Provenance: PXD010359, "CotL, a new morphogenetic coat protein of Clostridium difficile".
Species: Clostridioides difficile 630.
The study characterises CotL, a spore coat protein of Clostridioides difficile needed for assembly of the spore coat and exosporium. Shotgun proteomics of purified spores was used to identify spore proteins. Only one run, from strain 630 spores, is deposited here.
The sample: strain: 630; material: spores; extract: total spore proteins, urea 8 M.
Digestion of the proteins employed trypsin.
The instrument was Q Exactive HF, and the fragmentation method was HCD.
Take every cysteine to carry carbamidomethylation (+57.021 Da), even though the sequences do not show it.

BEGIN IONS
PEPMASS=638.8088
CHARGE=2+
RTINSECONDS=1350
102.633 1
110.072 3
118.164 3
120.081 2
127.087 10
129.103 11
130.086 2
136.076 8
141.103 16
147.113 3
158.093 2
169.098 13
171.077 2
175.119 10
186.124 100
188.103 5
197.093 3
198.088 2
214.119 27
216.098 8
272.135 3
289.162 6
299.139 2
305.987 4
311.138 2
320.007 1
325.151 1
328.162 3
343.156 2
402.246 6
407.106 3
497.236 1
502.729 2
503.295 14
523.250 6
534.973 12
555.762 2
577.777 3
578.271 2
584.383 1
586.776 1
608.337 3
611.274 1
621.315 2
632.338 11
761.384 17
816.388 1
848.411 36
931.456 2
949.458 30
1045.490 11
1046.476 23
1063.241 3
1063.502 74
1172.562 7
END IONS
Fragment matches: 158.093 -> y1-NH3 | 175.119 -> y1 | 186.124 -> a2 | 188.103 -> internal NT-CO | 197.093 -> b2-NH3 | 198.088 -> internal NT-H2O | 214.119 -> b2 | 216.098 -> internal NT | 272.135 -> y2-NH3 | 289.162 -> y2 | 311.138 -> b3-NH3 | 328.162 -> b3 | 402.246 -> y3 | 503.295 -> y4 | 523.250 -> y9-H2O++ | 632.338 -> y5 | 761.384 -> y6 | 848.411 -> y7 | 931.456 -> y8-H2O | 949.458 -> y8 | 1045.490 -> y9-H2O | 1046.476 -> y9-NH3 | 1063.502 -> y9
Top candidate: NVNTSEETLNR
Probability: 0.99
Molecular formula: C50H85N17O22; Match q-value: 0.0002; Protein: Diadenylate cyclase (dacA, Q18CK0); Protein positions: 111-121; Protein's organism: Clostridioides difficile; Order not shown by the fragments: N1-V2